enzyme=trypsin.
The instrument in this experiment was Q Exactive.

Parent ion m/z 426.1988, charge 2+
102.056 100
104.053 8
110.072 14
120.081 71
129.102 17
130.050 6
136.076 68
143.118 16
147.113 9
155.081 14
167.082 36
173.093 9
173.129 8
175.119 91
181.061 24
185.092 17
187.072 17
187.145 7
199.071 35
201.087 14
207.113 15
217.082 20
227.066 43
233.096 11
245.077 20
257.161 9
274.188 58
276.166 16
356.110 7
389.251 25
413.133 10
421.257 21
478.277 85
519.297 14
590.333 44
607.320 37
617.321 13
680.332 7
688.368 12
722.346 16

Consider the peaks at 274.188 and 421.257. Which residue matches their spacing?
With a residue mass of 147.068, phenylalanine (F) matches the gap of 147.069.

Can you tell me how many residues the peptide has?
Residues: 7.

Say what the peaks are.
y1: 175.119
y2: 274.188
y3: 421.257
y4: 478.277
y5: 607.320
y6: 722.346
b2: 245.077
y2-NH3: 257.161
b2-H2O: 227.066
b3-H2O: 356.110
b4-H2O: 413.133
a1: 102.056
a2: 217.082
EG internal: 187.072
F immonium: 120.081

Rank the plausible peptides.
EDEGFVR [99%]

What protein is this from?
Potassium voltage-gated channel subfamily A member 4 (Kcna4, Q61423), residues 272 to 278.

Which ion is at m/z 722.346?
m/z 722.346 represents y6, namely the last 6 residues (DEGFVR), charge 1+.

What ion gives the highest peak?
Ion a1 is the peak at m/z 102.056: the first residue (E), charge 1+, minus CO.